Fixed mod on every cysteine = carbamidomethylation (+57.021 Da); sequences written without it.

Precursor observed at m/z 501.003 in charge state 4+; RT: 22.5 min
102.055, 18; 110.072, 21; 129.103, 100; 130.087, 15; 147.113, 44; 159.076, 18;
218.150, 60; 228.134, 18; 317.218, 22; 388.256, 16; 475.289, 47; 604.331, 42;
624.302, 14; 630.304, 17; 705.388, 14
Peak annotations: y1 147.11, y2 218.15, y3 317.22, y4 388.26, y5 475.29, y6 604.33, b2 228.13, y1-H2O 129.10, y1-NH3 130.09, internal SA 159.08, E immonium 102.06, H immonium 110.07
Ranking:
#1 INSKGEGHKDTETESAVAK - probable
Modifications: none | Chemical formula: C82H137N25O33 | Monoisotopic mass: 1999.9811 Da | Intensity explained: 90% | Measured neutral mass: 1999.983 Da | Order not fixed by the main ion series: I1-N2, S3-T13

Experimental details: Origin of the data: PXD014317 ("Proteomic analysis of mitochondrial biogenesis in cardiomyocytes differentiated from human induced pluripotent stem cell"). The study's record names Homo sapiens and Mus musculus. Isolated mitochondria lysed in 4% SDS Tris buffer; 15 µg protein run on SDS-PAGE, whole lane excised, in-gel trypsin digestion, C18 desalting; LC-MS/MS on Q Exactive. Recorded for this sample: material: iPSC-derived cardiomyocytes; time: day 39 of differentiation; extract: mitochondria-enriched protein extract. Proteolytic enzyme: trypsin. Run on Q Exactive.